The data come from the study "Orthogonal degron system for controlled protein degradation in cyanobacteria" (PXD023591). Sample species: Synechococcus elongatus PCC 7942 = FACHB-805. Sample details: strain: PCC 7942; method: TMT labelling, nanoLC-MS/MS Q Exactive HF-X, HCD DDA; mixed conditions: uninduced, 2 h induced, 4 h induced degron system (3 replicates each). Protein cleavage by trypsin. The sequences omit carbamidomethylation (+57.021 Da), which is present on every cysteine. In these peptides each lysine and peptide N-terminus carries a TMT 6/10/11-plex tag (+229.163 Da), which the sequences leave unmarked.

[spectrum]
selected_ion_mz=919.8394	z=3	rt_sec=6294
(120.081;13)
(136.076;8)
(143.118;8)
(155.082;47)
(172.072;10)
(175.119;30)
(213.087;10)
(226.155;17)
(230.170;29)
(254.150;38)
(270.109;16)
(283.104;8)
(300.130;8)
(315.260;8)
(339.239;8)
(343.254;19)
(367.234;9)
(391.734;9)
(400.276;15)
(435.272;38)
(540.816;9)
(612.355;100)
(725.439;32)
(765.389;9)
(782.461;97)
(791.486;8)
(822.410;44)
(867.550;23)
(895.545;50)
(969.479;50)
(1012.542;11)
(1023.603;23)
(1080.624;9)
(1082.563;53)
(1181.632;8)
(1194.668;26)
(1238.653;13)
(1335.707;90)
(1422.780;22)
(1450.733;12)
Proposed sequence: LGPDIGLQGNIDPGVLFGSQDFIR
Match probability: 90%
Mods: only the fixed ones | Molecular formula: C122[13C]4H198N31[15N]O37 | Theoretical neutral mass: 2756.4700 Da | Precursor error: +9.5 ppm | Bond coverage: 19 of 23 | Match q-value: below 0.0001 | Taxon: Synechococcus elongatus | Observed mass: 2756.496 Da | Stretches of unproven order: P3-D4, S19-D21, F22-I23
Assigned peaks: {"175.12": "y1", "435.27": "y3", "765.39": "y6", "822.41": "y7", "969.48": "y8", "1082.56": "y9", "1181.63": "y10", "1238.65": "y11", "1335.71": "y12", "1450.73": "y13", "343.25": "b1", "400.28": "b2", "612.36": "b4", "725.44": "b5", "782.46": "b6", "895.55": "b7", "1023.60": "b8", "1080.62": "b9", "1194.67": "b10", "1422.78": "b12", "315.26": "a1", "867.55": "a7", "155.08": "internal GP", "172.07": "internal GN", "213.09": "internal PD", "254.15": "internal PGV", "270.11": "internal GPD", "300.13": "internal QGN", "367.23": "internal PGVL", "120.08": "imm. F", "230.17": "tag ion"}